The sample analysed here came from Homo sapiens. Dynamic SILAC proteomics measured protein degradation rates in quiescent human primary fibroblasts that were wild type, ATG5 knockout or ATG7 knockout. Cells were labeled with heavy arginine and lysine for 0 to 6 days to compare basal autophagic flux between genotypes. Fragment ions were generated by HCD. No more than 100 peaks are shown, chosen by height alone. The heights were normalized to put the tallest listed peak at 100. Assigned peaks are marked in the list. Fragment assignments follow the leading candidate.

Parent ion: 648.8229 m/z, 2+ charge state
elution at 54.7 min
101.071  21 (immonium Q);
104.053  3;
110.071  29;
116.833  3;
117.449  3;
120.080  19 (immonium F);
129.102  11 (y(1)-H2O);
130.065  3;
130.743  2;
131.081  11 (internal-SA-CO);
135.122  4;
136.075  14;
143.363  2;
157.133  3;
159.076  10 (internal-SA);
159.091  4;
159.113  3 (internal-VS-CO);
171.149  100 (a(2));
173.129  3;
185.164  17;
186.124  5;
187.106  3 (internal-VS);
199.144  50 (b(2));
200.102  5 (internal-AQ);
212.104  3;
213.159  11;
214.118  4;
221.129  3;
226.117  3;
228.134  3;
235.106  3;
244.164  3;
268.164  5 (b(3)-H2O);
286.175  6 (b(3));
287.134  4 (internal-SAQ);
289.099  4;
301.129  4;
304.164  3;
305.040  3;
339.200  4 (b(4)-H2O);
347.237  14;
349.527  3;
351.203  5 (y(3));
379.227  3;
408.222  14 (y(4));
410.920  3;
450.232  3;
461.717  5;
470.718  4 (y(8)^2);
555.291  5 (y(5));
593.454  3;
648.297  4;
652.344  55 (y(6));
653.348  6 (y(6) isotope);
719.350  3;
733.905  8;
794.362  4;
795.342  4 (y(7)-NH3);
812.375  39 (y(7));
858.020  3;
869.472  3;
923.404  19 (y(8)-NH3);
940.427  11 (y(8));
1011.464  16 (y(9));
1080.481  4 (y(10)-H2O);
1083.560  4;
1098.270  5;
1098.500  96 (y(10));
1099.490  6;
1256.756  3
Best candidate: VVSAQC(cam)PFGGFK (secure, 99%)
Modifications: carbamidomethylation on C6; Formula: C59H89N15O16S; Monoisotopic mass: 1295.6332 Da; Backbone bonds with an ion: 8 of 11; Protein match: Aldehyde dehydrogenase 1A1 (ALDH1A1, P00352); Location: 459-470; Species: Homo sapiens